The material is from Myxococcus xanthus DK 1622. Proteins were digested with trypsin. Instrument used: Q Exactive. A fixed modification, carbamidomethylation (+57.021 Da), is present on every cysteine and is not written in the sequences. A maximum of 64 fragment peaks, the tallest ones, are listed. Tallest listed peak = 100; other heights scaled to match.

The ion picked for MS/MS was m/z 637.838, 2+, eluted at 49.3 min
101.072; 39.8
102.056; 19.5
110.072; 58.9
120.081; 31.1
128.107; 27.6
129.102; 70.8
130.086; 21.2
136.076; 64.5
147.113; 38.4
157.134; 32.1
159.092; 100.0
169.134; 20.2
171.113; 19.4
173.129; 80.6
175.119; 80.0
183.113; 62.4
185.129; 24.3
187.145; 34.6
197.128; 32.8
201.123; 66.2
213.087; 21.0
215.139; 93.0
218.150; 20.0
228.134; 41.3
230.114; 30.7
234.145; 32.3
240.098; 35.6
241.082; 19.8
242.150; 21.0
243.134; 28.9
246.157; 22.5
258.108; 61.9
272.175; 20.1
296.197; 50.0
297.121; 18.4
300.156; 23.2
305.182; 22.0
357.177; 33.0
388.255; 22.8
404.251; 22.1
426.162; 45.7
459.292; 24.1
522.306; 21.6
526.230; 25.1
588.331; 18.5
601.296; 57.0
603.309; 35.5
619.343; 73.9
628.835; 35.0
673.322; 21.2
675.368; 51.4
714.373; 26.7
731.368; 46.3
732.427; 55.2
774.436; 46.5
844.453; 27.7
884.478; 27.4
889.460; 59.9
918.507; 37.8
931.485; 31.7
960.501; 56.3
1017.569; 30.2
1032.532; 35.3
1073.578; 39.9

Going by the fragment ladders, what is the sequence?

The precursor ion (m/z 637.838, charge 2+) has a neutral mass of 1273.661 Da.

Start at 19.018 (water plus a proton) and follow the y series from the C-terminus:
y1 147.113: +128.095 = K
y2 234.145: +87.032 = S
y3 305.182: +71.037 = A
y4 404.251: +99.069 = V
y6 619.343: +215.092 = possibly N + T, or Q + S
y7 732.427: +113.084 = L/I
y8 918.507: +186.080 = W
y9 1017.569: +99.062 = V
MH+ - last y ion: 257.10 = possibly A + W, or C(+57.02) + P, or E + Q

The b ladder begins at 1.007 (a proton) and is read from the N-terminus:
b2 258.108: +257.101 = possibly A + W, or C(+57.02) + P, or E + Q
b3 357.177: +99.069 = V

Putting the steps together: <257.101>VWL<215.092>VASK. This is not a full sequence. Read L as L or I.

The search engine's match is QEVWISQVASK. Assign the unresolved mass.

QE weighs 257.101, for the gap of 257.101.
SQ weighs 215.091, for the gap of 215.092.
Calculated mass 1273.667 Da; observed 1273.661 Da.

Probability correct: 0.99
Matched peaks: 147.113 -> y1 +K; 234.145 -> y2 +S; 305.182 -> y3 +A; 404.251 -> y4 +V; 619.343 -> y6 +SQ; 732.427 -> y7 +I; 918.507 -> y8 +W; 1017.569 -> y9 +V; 258.108 -> b2 +QE; 357.177 -> b3 +V; 129.102 -> y1-18; 130.086 -> y1-17; 240.098 -> b2-18; 241.082 -> b2-17; 526.230 -> b4-17; 101.072 -> a1; 230.114 -> a2; 628.835 -> prec-18^2; 102.056 -> Imm-E; 159.092 -> Imm-W